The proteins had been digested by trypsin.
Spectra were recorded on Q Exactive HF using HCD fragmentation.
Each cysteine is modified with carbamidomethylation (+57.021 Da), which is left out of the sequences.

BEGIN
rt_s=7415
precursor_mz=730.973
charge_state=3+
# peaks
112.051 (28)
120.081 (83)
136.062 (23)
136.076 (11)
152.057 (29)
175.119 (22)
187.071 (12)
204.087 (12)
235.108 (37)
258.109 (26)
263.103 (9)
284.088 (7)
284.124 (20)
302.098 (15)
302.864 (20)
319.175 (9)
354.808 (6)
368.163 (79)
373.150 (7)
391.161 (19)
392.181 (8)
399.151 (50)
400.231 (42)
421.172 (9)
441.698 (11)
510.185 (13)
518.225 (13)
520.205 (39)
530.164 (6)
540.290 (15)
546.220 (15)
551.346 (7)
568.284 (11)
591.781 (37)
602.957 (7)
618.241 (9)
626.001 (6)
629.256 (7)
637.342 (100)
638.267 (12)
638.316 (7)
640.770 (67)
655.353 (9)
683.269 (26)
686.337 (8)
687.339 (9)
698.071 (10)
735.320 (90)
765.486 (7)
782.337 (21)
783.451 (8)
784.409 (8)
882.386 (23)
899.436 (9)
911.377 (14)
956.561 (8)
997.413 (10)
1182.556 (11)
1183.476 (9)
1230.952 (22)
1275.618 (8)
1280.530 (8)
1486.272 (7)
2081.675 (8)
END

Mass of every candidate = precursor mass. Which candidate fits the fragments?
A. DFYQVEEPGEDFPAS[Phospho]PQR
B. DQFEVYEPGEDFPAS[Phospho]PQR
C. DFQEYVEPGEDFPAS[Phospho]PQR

Candidate C: DFQEYVEPGEDFPAS[Phospho]PQR.

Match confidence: very strong, 99%
Peak identities: 120.081: imm. F; 136.076: imm. Y; 175.119: y(1); 187.071: int GE; 235.108: a(2); 258.109: int QE; 263.103: b(2); 284.088: int GED-H2O; 284.124: int EPG; 302.098: int GED; 319.175: y(6)-H3PO4²⁺; 368.163: y(6)²⁺; 373.150: b(3)-H2O; 391.161: b(3); 392.181: int EYV; 399.151: int PGED; 400.231: y(3); 421.172: int QEY; 441.698: y(7)²⁺; 520.205: b(4); 540.290: y(5)-H3PO4; 546.220: int PGEDF; 591.781: y(11)-H3PO4²⁺; 637.342: y(6)-H3PO4; 638.267: y(5); 640.770: y(11)²⁺; 683.269: b(5); 735.320: y(6); 782.337: b(6); 784.409: y(7)-H3PO4; 882.386: y(7); 899.436: y(8)-H3PO4; 911.377: b(7); 997.413: y(8); 1182.556: y(11)-H3PO4; 1183.476: y(10); 1280.530: y(11)